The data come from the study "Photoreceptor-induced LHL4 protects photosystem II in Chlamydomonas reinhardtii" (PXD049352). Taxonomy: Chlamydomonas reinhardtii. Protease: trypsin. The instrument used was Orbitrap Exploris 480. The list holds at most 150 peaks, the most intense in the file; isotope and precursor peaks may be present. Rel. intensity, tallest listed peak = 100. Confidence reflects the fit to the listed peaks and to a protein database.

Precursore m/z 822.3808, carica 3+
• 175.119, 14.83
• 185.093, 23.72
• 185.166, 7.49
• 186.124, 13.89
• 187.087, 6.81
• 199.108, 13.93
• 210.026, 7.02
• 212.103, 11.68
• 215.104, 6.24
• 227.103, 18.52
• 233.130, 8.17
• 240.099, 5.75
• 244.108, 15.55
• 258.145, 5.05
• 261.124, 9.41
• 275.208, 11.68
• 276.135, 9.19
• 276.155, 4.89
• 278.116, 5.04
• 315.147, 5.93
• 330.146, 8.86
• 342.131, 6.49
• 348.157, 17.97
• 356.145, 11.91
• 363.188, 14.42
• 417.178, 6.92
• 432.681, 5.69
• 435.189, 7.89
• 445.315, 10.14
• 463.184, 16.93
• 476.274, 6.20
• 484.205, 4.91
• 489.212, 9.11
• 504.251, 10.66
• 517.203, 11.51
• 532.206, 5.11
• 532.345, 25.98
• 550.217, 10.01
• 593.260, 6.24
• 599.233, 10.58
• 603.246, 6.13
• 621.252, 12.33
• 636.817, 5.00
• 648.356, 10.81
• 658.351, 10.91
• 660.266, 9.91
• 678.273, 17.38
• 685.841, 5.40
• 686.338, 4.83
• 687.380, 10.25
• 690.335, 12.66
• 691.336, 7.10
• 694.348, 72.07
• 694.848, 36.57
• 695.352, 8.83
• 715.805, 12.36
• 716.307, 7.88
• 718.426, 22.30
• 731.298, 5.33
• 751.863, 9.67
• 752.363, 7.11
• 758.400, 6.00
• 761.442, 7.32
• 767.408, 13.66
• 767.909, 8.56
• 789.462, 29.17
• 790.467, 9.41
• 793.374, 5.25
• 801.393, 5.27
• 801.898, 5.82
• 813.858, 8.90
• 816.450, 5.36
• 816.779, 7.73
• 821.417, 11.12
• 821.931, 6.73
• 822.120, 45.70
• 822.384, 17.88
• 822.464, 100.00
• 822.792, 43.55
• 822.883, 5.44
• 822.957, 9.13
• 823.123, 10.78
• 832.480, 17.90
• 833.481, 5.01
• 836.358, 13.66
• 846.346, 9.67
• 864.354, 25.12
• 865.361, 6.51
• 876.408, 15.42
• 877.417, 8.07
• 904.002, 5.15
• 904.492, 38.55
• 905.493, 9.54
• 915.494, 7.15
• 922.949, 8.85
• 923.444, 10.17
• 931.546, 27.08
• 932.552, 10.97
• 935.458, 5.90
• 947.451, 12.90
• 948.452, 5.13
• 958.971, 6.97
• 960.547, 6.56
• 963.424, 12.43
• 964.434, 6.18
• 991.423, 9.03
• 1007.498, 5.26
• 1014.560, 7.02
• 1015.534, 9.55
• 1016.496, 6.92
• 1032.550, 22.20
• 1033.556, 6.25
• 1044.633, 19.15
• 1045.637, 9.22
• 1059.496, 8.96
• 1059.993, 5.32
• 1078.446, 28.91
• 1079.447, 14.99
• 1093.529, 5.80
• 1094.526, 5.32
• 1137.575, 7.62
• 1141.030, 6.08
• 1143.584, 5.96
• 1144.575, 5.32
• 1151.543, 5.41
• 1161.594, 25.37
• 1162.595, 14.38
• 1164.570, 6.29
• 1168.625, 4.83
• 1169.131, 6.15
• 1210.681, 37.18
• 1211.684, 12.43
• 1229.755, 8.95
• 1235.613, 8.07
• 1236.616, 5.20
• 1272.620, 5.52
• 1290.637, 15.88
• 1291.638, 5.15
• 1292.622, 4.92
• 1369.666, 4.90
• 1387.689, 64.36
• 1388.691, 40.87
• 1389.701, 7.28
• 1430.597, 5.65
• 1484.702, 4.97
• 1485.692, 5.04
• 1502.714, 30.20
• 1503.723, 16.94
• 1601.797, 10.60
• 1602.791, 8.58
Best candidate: SPYSDAGWVDPEEQDAWSGLKK, fairly confident / PSYSDAGWVDPEEQDAWSGLKK, doubtful
Two adjacent residues could be the other way round.
Chemical formula: C110H157N27O38
Calculated monoisotopic mass: 2464.1183 Da
Precursor error: +0.9 ppm
Explained intensity: 56%
From protein: Uncharacterized protein (CHLRE_08g360950v5, A0A2K3DGG7)
Location: 142-163
Organism: Chlamydomonas reinhardtii
Measured neutral mass: 2464.121 Da
Residues whose order the peaks leave open: G19-L20
Labelled peaks for the first candidate: 185.093 = b2; 199.108 = int. PE-28; 215.104 = int. VD; 227.103 = int. PE; 233.130 = int. PY-28; 244.108 = int. GW; 258.145 = int. SGL; 261.124 = int. PY; 275.208 = y2; 315.147 = int. AGW; 330.146 = b3-18; 342.131 = int. DPE; 348.157 = b3; 356.145 = int. PEE; 417.178 = b4-18; 435.189 = b4; 445.315 = y4; 463.184 = int. PYSD; 484.205 = int. PEEQ; 532.206 = b5-18; 532.345 = y5; 550.217 = b5; 593.260 = a6; 599.233 = int. PEEQD; 603.246 = b6-18; 621.252 = b6; 636.817 = y11-18(2+); 660.266 = b7-18; 678.273 = b7; 685.841 = y12-17(2+); 686.338 = y12-17(2+) 13C; 694.348 = y12(2+); 694.848 = y12(2+) 13C; 695.352 = y12(2+) 13C2; 718.426 = y6; 751.863 = y13(2+); 752.363 = y13(2+) 13C; 789.462 = y7; 790.467 = y7 13C; 793.374 = y21(3+); 801.393 = y14(2+); 801.898 = y14(2+) 13C; 822.384 = precursor(3+); 836.358 = a8; 846.346 = b8-18; 864.354 = b8; 865.361 = b8 13C; 904.492 = y8; 905.493 = y8 13C; 922.949 = y16(2+); 923.444 = y16(2+) 13C; 963.424 = b9; 964.434 = b9 13C; 1032.550 = y9; 1033.556 = y9 13C; 1059.496 = y19(2+); 1059.993 = y19(2+) 13C; 1078.446 = b10; 1079.447 = b10 13C; 1141.030 = y20(2+); 1143.584 = y10-18; 1161.594 = y10; 1162.595 = y10 13C; 1272.620 = y11-18; 1290.637 = y11; 1291.638 = y11 13C; 1369.666 = y12-18; 1387.689 = y12; 1388.691 = y12 13C; 1389.701 = y12 13C2; 1484.702 = y13-18; 1485.692 = y13-17; 1502.714 = y13; 1503.723 = y13 13C; 1601.797 = y14; 1602.791 = y14 13C
Likely also present: KSNNTIYNASAAGKIVAITALSEK, 3+, precursor 822.12. Ions: 276.155 = y2; 363.188 = y3; 476.274 = y4; 648.356 = y6; 658.351 = b6; 761.442 = y7; 821.417 = b7; 832.480 = y8; 931.546 = y9; 935.458 = b8; 1044.633 = y10; 1093.529 = b10; 1164.570 = b11; 1229.755 = y12; 1235.613 = b12; 1292.622 = b13